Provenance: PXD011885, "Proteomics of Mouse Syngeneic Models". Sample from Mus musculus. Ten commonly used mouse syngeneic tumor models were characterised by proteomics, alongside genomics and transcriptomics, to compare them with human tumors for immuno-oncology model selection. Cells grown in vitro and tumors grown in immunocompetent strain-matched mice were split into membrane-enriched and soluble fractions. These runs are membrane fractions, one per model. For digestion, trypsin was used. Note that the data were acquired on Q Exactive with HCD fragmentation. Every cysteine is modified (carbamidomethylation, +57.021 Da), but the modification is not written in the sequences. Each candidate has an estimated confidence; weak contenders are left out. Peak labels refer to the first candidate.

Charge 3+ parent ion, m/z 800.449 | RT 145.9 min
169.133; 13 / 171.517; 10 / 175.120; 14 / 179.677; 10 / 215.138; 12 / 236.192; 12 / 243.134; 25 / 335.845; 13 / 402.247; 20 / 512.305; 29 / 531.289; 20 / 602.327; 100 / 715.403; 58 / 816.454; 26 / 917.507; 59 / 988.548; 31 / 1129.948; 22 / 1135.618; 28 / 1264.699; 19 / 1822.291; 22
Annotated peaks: 175.120 y1+ +R, 402.247 y3+ +NI, 531.289 y4+ +E, 602.327 y5+ +A, 715.403 y6+ +I, 816.454 y7+ +T, 917.507 y8+ +T, 988.548 y9+ +A, 1135.618 y10+ +F, 243.134 b2+ +EI, 512.305 b5+ +IGV, 1264.699 b12+, 215.138 a2+
Best hit: EIIGVVSQEPVLFATTIAENIR (99%)
Modified residues: none
Chemical formula: C108H179N27O34
Calculated mass: 2398.3108 Da
Matched intensity: 81%
Bond coverage: 11 of 21
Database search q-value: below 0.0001